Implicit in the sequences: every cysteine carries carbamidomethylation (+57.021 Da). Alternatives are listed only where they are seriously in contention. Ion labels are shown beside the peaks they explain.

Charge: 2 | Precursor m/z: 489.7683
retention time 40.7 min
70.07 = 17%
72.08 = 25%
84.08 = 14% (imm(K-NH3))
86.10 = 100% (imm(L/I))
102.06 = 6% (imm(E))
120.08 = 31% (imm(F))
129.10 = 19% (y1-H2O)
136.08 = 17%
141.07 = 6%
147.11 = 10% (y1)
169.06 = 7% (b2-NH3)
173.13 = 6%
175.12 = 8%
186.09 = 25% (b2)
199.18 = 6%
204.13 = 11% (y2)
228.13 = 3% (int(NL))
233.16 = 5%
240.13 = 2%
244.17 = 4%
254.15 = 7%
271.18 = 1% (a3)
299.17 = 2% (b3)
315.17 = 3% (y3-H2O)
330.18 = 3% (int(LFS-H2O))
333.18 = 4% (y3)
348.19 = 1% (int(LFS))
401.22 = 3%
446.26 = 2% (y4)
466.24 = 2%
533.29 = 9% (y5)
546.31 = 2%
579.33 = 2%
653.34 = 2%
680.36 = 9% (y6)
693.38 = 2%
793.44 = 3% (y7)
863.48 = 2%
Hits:
  ANLFSLEGK (prob. 99%)
Modified residues: none; Intensity explained: 69%; Backbone bonds with an ion: 7 of 8; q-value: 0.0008

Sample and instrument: Digested with trypsin. Spectra were acquired on Q Exactive HF.